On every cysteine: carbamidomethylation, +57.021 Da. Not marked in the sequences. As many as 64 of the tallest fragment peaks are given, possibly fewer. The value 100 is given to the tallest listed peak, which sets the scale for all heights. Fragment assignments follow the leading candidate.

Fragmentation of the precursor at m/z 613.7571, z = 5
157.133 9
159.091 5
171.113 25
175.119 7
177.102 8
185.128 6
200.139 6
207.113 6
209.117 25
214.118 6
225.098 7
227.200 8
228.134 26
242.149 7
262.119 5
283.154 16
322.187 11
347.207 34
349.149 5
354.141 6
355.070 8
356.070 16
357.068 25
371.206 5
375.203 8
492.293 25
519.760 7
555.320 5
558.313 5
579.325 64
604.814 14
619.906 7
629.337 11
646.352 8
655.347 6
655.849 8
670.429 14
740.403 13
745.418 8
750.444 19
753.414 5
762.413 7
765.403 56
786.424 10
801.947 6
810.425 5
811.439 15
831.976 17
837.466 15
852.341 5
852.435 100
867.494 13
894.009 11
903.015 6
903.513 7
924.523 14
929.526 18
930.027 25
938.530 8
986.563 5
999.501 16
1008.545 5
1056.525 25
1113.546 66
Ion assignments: {"y5": 646.352, "y6": 745.418, "y13^2": 801.947, "y14^2": 837.466, "y15^2": 894.009, "y16^2": 929.526, "b2": 171.113, "b3": 242.149, "y16^2 isotope": 930.027}
Best hit: GLAILRNENIIALACIKELTLVQDQKK (highly likely)
Modifications: only the fixed ones
Formula: C135H238N38O40S
Matched intensity: 13%
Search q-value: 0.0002

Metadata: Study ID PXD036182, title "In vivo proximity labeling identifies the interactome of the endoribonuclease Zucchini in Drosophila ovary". Sample: Drosophila melanogaster. Experimental condition: material: ovary; extract: streptavidin-enriched biotinylated peptides. Digestion was done with trypsin. The instrument in this experiment was Orbitrap Eclipse; ions were fragmented by HCD.